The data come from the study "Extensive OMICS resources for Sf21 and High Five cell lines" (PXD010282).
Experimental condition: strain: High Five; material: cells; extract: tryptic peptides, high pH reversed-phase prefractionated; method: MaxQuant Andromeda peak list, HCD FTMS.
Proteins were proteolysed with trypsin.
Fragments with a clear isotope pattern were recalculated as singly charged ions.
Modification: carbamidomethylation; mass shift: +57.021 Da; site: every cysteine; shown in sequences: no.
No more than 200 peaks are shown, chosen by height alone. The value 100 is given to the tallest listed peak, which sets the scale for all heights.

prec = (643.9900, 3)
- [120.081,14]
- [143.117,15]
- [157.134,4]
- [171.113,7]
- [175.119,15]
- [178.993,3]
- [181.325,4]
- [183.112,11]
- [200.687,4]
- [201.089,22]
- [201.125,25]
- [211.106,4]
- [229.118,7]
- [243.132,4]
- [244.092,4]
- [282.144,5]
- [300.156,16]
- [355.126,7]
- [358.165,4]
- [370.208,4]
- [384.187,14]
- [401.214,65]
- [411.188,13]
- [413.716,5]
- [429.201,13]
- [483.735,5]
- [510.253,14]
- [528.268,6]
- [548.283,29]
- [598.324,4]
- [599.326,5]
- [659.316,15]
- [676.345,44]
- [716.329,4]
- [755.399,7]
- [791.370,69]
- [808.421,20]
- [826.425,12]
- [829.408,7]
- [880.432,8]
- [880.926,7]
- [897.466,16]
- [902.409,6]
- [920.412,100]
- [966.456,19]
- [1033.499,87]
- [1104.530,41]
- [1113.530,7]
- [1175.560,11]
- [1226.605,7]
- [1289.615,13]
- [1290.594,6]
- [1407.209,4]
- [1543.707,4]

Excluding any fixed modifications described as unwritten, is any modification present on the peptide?
No reportable modification.

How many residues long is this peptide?
17 amino acid residues.

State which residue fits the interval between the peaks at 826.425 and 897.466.
The gap equals 71.041 and corresponds to alanine (A), which has a residue mass of 71.037.

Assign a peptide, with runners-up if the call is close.
#1 EVAEVINAALEDQFPER (near certain)

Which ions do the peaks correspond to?
120.08 immonium F, 143.12 int. VA-28, 171.11 int. VA, 175.12 y1, 201.09 int. AE, 201.13 a2, 211.11 b2-18, 229.12 b2, 243.13 int. LE, 244.09 int. DQ, 282.14 b3-18, 300.16 b3, 370.21 int. INAA, 384.19 y3-17, 401.21 y3, 411.19 b4-18, 429.20 b4, 510.25 b5-18, 528.27 b5, 548.28 y4, 659.32 y5-17, 676.35 y5, 755.40 b7, 791.37 y6, 808.42 b8-18, 826.43 b8, 880.43 b9-17, 897.47 b9, 902.41 y7-18, 920.41 y7, 1033.50 y8, 1104.53 y9, 1175.56 y10, 1289.62 y11

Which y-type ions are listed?
y1, y3, y4, y5, y6, y7, y8, y9, y10 and y11.

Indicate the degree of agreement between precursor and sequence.
With a calculated m/z of 643.9899, the error comes to +0.1 ppm.

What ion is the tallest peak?
The ion y7 accounts for m/z 920.412: the last 7 residues (EDQFPER), charge 1+.